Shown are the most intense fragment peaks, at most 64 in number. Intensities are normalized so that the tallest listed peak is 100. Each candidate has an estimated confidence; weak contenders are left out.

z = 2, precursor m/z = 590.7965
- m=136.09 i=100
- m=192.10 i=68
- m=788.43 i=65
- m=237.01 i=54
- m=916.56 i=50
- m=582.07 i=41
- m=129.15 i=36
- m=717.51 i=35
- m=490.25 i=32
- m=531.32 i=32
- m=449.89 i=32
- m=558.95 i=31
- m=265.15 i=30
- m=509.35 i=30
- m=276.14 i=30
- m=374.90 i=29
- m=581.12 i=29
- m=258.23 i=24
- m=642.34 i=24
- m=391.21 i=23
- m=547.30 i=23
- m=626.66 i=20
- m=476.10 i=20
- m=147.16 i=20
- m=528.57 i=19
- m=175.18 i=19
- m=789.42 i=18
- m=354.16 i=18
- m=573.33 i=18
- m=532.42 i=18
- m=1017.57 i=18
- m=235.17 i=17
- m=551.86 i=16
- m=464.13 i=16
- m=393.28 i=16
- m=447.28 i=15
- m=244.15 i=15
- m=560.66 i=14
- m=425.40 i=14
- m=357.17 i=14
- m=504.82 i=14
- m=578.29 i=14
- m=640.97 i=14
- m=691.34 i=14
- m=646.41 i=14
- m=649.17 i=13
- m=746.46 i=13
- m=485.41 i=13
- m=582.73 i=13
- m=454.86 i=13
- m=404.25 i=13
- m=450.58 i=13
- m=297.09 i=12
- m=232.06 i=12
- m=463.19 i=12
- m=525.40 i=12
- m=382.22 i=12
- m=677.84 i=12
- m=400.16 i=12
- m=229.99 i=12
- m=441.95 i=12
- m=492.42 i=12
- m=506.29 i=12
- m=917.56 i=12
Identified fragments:
147.16 → y1 +K
276.14 → y2 +E
391.21 → y3 +D
490.25 → y4 +V
717.51 → y6 +NL
788.43 → y7 +A
916.56 → y8 +Q
1017.57 → y9 +T
509.35 → y9^2+
265.15 → b2 +YT
393.28 → b3 +Q
464.13 → b4 +A
578.29 → b5 +N
691.34 → b6 +L
129.15 → y1-H2O
447.28 → b4-NH3
237.01 → a2
582.07 → precursor-H2O^2+
789.42 → y7 13C
917.56 → y8 13C
Sequence: YTQANLVDEK, probability 99%
Chemical formula: C51H81N13O19 | Intensity explained: 39% | Residues whose order the peaks leave open: none

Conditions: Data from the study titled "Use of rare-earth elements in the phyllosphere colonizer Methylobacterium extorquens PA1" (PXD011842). Organism of origin: Methylorubrum extorquens PA1. Sample conditions: strain: PA1; material: bacterial cells; setting: in planta (Arabidopsis thaliana phyllosphere). The digesting enzyme was trypsin. Mass spectrometer: Orbitrap Fusion. Fragmentation method: HCD. Fragment tolerance: 0.5 m/z.